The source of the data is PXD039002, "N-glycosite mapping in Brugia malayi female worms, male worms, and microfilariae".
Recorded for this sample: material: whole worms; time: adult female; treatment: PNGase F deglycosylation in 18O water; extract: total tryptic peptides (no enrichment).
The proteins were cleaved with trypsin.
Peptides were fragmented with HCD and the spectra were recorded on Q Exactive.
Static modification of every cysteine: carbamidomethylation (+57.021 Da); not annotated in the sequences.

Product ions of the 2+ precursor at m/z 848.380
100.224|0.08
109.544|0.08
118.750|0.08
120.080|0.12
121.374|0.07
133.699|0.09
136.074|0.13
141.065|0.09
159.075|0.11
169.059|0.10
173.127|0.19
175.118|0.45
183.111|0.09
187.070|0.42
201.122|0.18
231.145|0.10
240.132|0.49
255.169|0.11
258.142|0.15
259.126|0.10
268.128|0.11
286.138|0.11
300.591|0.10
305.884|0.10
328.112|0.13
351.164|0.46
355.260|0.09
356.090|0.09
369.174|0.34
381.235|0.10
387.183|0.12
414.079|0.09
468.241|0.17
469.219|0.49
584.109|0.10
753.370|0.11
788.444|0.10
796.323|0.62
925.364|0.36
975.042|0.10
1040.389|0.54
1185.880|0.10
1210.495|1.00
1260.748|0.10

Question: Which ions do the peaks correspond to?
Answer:
175.118  y1 +R
469.219  y3 +YM
796.323  y6 +PDD
925.364  y7 +E
1040.389  y8 +D
1210.495  y10 +GL
187.070  b2 +EG
286.138  b3 +V
387.183  b4 +T
169.059  b2-H2O
268.128  b3-H2O
369.174  b4-H2O
468.241  b5-H2O
753.370  b8-H2O
159.075  a2
258.142  a3
173.127  VT-CO internal
183.111  VT-H2O internal
201.122  VT internal
328.112  PDD internal
136.074  Y immonium

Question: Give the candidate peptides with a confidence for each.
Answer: EGVTVGLDEPDDYMR
Reliability: 99%